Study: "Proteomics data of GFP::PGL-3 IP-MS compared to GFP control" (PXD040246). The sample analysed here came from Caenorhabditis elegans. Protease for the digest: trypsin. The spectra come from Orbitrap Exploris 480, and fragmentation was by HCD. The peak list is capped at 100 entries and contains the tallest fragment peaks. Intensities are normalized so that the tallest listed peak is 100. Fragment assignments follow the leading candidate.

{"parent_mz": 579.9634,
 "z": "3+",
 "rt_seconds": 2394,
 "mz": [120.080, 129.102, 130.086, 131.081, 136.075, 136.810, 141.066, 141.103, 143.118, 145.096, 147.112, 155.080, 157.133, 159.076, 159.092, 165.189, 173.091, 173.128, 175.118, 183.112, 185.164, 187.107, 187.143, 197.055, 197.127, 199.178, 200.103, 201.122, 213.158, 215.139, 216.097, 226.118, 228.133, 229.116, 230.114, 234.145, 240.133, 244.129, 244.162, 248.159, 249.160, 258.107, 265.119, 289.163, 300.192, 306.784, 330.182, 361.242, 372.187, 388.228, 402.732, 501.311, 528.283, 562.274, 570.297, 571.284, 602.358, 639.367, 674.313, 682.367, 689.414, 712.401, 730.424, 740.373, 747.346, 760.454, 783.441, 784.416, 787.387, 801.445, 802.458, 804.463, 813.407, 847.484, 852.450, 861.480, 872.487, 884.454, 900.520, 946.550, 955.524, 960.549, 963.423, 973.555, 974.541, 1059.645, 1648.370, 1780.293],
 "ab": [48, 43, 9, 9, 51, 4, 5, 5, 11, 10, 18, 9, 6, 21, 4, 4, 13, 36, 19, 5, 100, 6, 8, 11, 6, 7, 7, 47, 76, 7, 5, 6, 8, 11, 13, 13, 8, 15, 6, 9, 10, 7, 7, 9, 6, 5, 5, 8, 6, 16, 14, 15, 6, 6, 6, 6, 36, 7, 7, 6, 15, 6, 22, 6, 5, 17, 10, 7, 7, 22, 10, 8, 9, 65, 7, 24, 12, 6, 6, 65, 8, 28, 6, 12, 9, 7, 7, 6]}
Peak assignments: 136.075 Imm-Y | 602.358 y5 | 730.424 y6 | 801.445 y7 | 159.076 b2 | 175.118 y1 | 388.228 y3 | 244.129 int(TAA) | 501.311 y4 | 872.487 y8 | 973.555 y9 | 783.441 y7-H2O | 131.081 a2 | 289.163 y2 | 228.133 int(AGV) | 955.524 y9-H2O | 784.416 y7-NH3 | 372.187 int(TAAQ) | 226.118 int(TAA-H2O) | 712.401 y6-H2O | 528.283 y10-NH3^2 | 141.066 b2-H2O
Sequence: ASYTDAGVTAAQTLVNR - very strong
Elemental formula: C73H120N22O27
Precursor mass error: -0.5 ppm
Cleavages seen: 10 of 16
From protein: Xpo1 domain-containing protein (tsr-1, A0A3P6NNQ0)
Position in protein: 722-738
Precursor neutral mass: 1736.868 Da
Order not shown by the fragments: A1-S2, Y3-V8